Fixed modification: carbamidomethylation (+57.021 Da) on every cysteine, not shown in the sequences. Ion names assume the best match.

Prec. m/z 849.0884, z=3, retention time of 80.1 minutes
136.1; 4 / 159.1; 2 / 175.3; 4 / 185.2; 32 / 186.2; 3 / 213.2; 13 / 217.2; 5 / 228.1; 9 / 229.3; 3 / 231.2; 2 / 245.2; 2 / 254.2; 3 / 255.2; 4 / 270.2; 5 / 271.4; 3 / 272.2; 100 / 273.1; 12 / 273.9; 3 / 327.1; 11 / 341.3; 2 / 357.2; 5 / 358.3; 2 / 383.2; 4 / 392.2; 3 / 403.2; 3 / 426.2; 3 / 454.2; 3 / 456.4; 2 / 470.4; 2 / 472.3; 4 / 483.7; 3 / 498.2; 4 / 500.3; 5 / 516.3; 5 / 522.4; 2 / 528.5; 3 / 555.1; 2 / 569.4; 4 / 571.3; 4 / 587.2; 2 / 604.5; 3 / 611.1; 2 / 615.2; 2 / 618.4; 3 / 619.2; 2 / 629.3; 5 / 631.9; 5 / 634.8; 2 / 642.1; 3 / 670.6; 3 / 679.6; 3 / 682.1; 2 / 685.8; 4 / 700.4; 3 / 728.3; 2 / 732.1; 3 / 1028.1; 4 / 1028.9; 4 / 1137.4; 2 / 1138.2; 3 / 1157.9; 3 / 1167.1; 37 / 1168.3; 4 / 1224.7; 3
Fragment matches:
- y1, 175.3
- y2, 272.2
- y5, 629.3
- y10++, 631.9
- y18++, 1138.2
- b2, 213.2
- b3, 270.2
- y2-NH3, 255.2
- a2, 185.2
- imm. Y, 136.1
Putative peptide: VLGTEDLYDYIDKYNIELDPR isolated at M+1, probability 45% or VLGTEDLYDYIDKYN[Deamidated]IELDPR, probability 35%
Neutral mass: 2544.243 Da (M+1 peak)

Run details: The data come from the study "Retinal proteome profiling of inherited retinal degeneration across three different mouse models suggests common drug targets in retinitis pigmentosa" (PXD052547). This one is from Mus musculus. The sample: material: retina; genotype: RhoP23H/WT heterozygous; health: retinitis pigmentosa model (autosomal dominant). The digesting enzyme was trypsin. The instrument in this experiment was Orbitrap Fusion Lumos; ions were fragmented by HCD. Fragment m/z values are accurate only to about 0.5.